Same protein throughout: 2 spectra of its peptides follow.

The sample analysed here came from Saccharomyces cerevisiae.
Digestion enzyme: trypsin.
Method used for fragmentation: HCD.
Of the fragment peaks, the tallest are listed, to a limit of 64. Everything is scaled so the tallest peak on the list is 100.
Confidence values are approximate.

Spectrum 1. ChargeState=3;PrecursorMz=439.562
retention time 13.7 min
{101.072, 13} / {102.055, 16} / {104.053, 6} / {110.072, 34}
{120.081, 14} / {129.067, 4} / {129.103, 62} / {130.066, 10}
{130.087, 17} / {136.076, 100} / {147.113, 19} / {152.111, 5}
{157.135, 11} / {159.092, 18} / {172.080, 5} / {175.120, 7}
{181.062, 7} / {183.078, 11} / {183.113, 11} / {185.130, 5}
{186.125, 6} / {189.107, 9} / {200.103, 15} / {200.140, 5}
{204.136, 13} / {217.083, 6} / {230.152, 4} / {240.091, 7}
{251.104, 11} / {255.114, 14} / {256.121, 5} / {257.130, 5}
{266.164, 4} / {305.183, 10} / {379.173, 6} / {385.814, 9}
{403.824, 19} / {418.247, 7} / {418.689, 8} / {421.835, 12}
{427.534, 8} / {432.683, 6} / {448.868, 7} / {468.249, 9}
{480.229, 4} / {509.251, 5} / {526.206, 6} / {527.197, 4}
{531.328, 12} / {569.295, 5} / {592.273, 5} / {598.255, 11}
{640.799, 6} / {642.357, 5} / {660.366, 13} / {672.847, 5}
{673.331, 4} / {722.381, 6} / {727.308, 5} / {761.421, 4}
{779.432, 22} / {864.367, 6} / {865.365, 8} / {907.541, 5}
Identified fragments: 101.072: a1; 102.055: immonium E; 104.053: immonium M; 129.103: y1-18; 130.087: y1-17; 147.113: y1; 152.111: y2^2; 266.164: y4^2; 379.173: b4-18; 418.247: y3; 509.251: y8-17^2; 526.206: b5-18; 527.197: b5-17; 531.328: y4; 642.357: y5-18; 660.366: y5
Sequence: QGPNM(ox)LEIDRK
How sure: 0.99

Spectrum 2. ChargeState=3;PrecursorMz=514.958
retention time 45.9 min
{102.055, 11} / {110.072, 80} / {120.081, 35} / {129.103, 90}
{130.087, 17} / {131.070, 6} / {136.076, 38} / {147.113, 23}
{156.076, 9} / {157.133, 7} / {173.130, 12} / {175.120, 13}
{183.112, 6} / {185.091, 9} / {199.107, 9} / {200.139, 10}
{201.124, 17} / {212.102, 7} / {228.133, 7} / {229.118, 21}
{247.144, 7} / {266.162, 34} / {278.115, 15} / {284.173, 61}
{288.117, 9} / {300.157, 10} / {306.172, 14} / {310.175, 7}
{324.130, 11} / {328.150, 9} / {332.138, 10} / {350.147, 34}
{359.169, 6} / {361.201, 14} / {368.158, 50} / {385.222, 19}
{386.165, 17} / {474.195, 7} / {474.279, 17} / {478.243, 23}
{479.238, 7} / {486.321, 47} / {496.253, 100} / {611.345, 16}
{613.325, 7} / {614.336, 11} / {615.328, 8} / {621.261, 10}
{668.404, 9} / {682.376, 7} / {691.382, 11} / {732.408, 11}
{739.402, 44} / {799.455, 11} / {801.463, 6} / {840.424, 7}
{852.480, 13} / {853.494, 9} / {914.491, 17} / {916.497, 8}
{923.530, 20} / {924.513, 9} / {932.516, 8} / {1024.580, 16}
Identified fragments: 110.072: immonium H; 136.076: immonium Y; 175.120: y1; 306.172: y4^2; 361.201: y2; 474.279: y3; 611.345: y4; 682.376: y5; 691.382: b6; 739.402: y6; 852.480: y7; 914.491: b9-18; 923.530: y8; 932.516: b9; 1024.580: y9
Sequence: KYNLTAIGAHIWR
How sure: 0.99

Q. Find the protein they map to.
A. Large ribosomal subunit protein mL38 (MRPL35, Q06678).

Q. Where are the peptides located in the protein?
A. QGPNMLEIDRK (303-313), KYNLTAIGAHIWR (328-340).

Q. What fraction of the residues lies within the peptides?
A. Covered residues: 24/367 (7%).